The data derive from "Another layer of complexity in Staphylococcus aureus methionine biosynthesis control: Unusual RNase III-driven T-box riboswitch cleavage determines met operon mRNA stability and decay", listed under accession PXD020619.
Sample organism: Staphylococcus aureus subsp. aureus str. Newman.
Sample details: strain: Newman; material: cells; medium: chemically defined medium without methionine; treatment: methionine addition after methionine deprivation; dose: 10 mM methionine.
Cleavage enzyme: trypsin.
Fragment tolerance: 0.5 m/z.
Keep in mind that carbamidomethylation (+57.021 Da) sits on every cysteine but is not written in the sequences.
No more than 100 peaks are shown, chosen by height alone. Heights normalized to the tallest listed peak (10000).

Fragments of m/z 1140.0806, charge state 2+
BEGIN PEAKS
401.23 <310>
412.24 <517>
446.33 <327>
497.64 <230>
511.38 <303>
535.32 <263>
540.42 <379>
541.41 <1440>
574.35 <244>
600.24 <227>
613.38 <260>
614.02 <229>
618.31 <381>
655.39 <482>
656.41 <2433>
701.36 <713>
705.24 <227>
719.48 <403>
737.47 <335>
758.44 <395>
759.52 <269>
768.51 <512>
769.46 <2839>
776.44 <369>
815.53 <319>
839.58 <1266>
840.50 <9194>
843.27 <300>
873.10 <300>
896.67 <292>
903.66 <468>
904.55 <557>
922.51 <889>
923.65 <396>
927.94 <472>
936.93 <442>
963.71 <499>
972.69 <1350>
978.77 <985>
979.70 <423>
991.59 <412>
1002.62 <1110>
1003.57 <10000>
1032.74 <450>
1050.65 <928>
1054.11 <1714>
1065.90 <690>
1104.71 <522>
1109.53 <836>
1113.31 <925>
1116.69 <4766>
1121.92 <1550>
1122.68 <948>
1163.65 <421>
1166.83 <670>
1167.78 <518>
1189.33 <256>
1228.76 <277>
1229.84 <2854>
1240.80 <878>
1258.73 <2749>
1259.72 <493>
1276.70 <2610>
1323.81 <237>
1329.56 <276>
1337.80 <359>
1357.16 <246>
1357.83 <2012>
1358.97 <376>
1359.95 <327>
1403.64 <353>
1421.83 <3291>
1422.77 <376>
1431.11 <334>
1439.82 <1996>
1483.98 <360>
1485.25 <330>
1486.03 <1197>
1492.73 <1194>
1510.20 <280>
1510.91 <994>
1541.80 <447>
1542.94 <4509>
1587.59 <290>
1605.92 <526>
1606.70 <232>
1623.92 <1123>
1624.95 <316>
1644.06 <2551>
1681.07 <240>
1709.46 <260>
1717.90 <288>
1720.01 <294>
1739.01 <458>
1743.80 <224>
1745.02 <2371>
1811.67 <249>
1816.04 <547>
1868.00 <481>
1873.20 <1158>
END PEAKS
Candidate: TAYAGATTGQQLLYALDEQVR(+10) (very strong, 99%)
Chemical formula: C93[13C]6H157N23[15N]4O34
Monoisotopic mass: 2278.1469 Da
Precursor error: -0.1 ppm
From protein: succinate dehydrogenase (sdhA, A0A0H3K851)
Residues: 124-144
Neutral mass: 2278.147 Da
What each peak is: 412.24 is y3, 446.33 is b5-H2O, 535.32 is b6, 541.41 is y4, 618.31 is b7-H2O, 656.41 is y5, 719.48 is b8-H2O, 737.47 is b8, 769.46 is y6, 776.44 is b9-H2O, 840.50 is y7, 873.10 is y15++, 904.55 is b10-H2O, 922.51 is b10, 923.65 is b10 M+1, 972.69 is y18++, 1003.57 is y8, 1050.65 is b11, 1054.11 is y19++, 1116.69 is y9, 1163.65 is b12, 1229.84 is y10, 1258.73 is b13-H2O, 1276.70 is b13, 1357.83 is y11, 1358.97 is y11 M+1, 1421.83 is b14-H2O, 1439.82 is b14, 1486.03 is y12, 1510.91 is b15, 1542.94 is y13, 1605.92 is b16-H2O, 1623.92 is b16, 1624.95 is b16 M+1, 1644.06 is y14, 1739.01 is b17, 1745.02 is y15, 1816.04 is y16, 1868.00 is b18, 1873.20 is y17